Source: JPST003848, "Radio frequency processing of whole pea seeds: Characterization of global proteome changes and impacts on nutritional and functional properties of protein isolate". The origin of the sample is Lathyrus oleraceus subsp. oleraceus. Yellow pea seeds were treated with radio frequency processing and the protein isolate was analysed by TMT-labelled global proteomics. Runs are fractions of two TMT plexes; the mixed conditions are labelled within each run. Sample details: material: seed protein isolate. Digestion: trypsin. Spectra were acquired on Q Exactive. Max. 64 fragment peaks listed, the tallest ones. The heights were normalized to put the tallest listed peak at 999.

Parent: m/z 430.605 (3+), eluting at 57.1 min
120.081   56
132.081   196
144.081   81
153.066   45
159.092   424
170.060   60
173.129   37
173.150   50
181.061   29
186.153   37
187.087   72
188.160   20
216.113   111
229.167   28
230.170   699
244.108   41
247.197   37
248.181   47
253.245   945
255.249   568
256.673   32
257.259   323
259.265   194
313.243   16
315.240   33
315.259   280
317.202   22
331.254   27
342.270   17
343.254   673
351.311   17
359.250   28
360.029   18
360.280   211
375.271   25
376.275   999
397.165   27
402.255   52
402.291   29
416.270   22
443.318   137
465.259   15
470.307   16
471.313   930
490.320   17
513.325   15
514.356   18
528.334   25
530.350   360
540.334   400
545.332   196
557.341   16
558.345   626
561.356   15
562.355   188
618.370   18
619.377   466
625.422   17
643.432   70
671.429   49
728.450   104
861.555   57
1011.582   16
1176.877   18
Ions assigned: y1 at 376.28 | y2 at 562.36 | y3 at 619.38 | b1 at 343.25 | b2 at 471.31 | b3 at 558.35 | b4 at 671.43 | b5 at 728.45 | y1-NH3 at 359.25 | y2-NH3 at 545.33 | b3-H2O at 540.33 | a1 at 315.26 | a2 at 443.32 | a3 at 530.35 | a4 at 643.43 | int GW-CO at 216.11 | int GW at 244.11 | immonium W at 159.09 | tag ion at 230.17
Peptide candidates: {"[TMT6plex]-LQSLGWK[TMT6plex]": "almost certain"}
Modified residues: a TMT 6/10/11-plex tag on the N-terminus and a TMT 6/10/11-plex tag on K7 | Chemical formula: C55[13C]8H102N12[15N]2O14 | Explained intensity: 65% | Bonds covered: 6 of 6 | From protein: NAD-dependent epimerase/dehydratase domain-containing protein (KIW84_076980, A0A9D4VZ76) | Location: 292-298 | Measured neutral mass: 1288.793 Da